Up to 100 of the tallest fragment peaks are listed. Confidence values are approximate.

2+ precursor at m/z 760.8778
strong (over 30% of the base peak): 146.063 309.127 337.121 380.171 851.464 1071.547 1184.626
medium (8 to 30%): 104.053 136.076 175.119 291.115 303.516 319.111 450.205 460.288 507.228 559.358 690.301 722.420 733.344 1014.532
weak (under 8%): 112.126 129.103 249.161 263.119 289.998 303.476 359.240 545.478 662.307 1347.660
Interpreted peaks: 1071.547 (y9) | 309.127 (a2) | 337.121 (b2) | 1184.626 (y10) | 146.063 (a1) | 851.464 (y7) | 1014.532 (y8) | 722.420 (y6) | 319.111 (b2-H2O) | 136.076 (Imm-Y) | 507.228 (b4) | 104.053 (Imm-M) | 175.119 (y1) | 559.358 (y5) | 450.205 (b3) | 460.288 (y4) | 359.240 (y3)
Top candidate: [Acetyl]-MYLGYEYVTAIR
Reliability: 0.80
Measured neutral mass: 1519.741 Da

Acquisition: Species sampled: Homo sapiens. For digestion, trypsin was used. Ion dissociation was performed by HCD.